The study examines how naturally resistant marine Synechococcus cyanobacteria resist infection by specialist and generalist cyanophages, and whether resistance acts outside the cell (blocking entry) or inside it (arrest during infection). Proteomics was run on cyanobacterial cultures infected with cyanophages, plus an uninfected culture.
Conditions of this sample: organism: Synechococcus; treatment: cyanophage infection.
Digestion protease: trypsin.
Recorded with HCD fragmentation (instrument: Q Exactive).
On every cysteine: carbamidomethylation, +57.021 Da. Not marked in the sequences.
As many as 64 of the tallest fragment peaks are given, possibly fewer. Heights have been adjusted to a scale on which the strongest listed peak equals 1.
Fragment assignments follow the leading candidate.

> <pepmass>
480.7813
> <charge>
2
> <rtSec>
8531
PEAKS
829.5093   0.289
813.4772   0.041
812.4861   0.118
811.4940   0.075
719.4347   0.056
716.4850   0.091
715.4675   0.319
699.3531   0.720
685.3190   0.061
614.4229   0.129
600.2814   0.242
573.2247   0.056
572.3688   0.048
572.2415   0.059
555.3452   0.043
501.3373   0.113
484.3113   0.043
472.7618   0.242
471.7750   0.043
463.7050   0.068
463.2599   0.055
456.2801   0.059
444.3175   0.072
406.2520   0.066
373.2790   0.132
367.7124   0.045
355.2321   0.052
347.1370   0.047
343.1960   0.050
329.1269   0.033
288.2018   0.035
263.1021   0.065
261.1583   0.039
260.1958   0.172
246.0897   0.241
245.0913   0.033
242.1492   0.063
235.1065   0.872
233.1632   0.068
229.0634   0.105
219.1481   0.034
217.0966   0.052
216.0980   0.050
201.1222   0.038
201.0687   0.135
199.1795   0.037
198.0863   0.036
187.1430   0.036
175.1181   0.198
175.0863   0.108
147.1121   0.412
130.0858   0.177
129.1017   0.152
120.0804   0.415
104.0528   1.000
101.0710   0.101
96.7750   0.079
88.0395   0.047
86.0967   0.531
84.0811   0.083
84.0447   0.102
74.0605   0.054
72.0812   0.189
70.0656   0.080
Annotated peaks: 74.0605 = imm(T) | 84.0447 = imm(Q-NH3) | 84.0811 = imm(K-NH3) | 86.0967 = imm(L/I) | 101.0710 = imm(Q) | 104.0528 = imm(M) | 129.1017 = y1-H2O | 130.0858 = y1-NH3 | 147.1121 = y1 | 198.0863 = internal NT-H2O | 216.0980 = internal NT | 229.0634 = b2-NH3 | 242.1492 = internal LQ | 246.0897 = b2 | 260.1958 = y2 | 329.1269 = b3-H2O | 343.1960 = internal TLQ | 347.1370 = b3 | 355.2321 = internal LQL | 373.2790 = y3 | 406.2520 = y7-H2O++ | 456.2801 = internal TLQL | 471.7750 = precursor-H2O++ | 484.3113 = y4-NH3 | 501.3373 = y4 | 614.4229 = y5 | 715.4675 = y6 | 811.4940 = y7-H2O | 812.4861 = y7-NH3 | 829.5093 = y7
Best match: MNTLQLIK (confidence 0.99)
Formula: C42H77N11O12S
Calculated monoisotopic mass: 959.5474 Da
Intensity explained: 52%
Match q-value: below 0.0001
Observed mass: 959.548 Da
Stretches of unproven order: none